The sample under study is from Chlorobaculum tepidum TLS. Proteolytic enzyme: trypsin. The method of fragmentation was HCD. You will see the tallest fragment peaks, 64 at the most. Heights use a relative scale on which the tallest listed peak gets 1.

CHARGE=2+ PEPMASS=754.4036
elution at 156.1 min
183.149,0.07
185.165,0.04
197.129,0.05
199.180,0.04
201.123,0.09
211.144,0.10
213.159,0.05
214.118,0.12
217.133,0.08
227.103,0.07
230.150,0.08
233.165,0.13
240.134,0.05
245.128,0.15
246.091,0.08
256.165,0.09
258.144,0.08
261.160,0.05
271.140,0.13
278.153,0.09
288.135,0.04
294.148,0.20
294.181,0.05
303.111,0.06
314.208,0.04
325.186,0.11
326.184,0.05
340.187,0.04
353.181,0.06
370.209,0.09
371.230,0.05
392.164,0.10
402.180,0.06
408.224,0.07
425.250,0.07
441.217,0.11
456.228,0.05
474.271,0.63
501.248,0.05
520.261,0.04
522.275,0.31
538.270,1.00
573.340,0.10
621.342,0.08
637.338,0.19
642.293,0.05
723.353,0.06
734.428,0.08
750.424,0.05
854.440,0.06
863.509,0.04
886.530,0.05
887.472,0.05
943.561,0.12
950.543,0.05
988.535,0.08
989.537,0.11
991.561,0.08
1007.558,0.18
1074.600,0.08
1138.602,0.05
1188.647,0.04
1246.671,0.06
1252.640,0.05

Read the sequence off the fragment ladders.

The neutral mass calculated from the precursor m/z 754.4036 and charge 2+ is 1506.793 Da.

y series, read from the C-terminus, starting from water plus a proton (19.018):
y2 294.148: +275.130 = possibly F + Q, or K + M(+15.99) (order not shown)
y3 441.217: +147.069 = F
y4 538.270: +97.053 = P
y5 637.338: +99.068 = V
y6 750.424: +113.086 = L/I
y7 863.509: +113.085 = L/I
y8 950.543: +87.034 = S
y9 1007.558: +57.015 = G
y10 1138.602: +131.044 = M
y11 1252.640: +114.038 = N
Last y -> MH+ (whole peptide): 255.16 = possibly R + V (order not shown)

b ions, from the N-terminus, starting at a proton (1.007):
b? 256.165: +255.158 = possibly R + V (order not shown)
b? 370.209: +114.044 = N
b? 501.248: +131.039 = M

These steps get as far as {255.158}NMGSLLVPF{275.130}, leaving the gaps open. L = Leu or Ile.

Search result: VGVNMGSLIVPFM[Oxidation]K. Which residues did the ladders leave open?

The gap of 255.158 is VGV, calculated 255.158.
The gap of 275.130 is M[Oxidation]K, calculated 275.130.
The whole peptide comes to 1506.794 Da, against 1506.793 measured.

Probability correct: 99%
Annotated peaks:
230.150,y2-CH4SO+
240.134,internal-GSL-H2O
256.165,b3+
258.144,internal-GSL
271.140,internal-GVN
294.148,y2+
303.111,internal-NMG
314.208,internal-SLI
353.181,b4-NH3+
370.209,b4+
371.230,internal-GSLI
392.164,internal-PFM[Oxidation]
402.180,internal-GVNM
441.217,y3+
474.271,y4-CH4SO+
501.248,b5+
520.261,y4-H2O+
538.270,y4+
573.340,y5-CH4SO+
637.338,y5+
750.424,y6+
854.440,b9-NH3+
863.509,y7+
943.561,y9-CH4SO+
950.543,y8+
1007.558,y9+
1074.600,y10-CH4SO+
1138.602,y10+
1188.647,y11-CH4SO+
1252.640,y11+